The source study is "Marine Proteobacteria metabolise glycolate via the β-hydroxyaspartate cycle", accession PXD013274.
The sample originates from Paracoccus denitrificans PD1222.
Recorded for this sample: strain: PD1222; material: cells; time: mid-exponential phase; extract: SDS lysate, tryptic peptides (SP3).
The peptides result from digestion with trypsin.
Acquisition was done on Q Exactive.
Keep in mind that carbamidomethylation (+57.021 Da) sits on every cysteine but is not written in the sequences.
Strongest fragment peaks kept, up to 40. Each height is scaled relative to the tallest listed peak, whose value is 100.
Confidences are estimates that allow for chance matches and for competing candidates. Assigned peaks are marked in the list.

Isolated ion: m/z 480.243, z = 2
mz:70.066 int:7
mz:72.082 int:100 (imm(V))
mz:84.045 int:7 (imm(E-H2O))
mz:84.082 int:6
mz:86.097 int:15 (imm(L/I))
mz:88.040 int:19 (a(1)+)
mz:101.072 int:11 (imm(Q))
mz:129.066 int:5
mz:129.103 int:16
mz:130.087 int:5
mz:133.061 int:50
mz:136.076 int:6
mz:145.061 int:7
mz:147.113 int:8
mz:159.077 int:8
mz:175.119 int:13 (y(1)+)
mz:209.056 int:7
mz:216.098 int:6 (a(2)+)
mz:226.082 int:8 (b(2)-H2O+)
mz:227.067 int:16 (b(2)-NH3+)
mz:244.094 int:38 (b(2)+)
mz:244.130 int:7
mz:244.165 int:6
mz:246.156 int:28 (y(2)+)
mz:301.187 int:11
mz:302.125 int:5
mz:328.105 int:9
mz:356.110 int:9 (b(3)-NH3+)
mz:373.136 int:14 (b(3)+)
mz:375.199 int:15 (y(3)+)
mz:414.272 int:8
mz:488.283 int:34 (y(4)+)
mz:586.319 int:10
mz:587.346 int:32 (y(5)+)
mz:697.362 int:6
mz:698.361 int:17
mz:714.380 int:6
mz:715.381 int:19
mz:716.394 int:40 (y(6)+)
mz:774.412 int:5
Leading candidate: DQEVIEAR, probability 0.99
Elemental formula: C39H66N12O16; Monoisotopic mass: 958.4720 Da; Intensity explained: 63%; From protein: DNA-directed RNA polymerase subunit beta' (rpoC, A1B017); Order not shown by the fragments: D1-Q2
Likely co-fragmented peptide: SGVQGDLGPK/2 at m/z 479.25, with 145.061 = b(2)+; 147.113 = y(1)+; 244.130 = b(3)+; 244.165 = y(2)+; 301.187 = y(3)+; 414.272 = y(4)+; 586.319 = y(6)+; 714.380 = y(7)+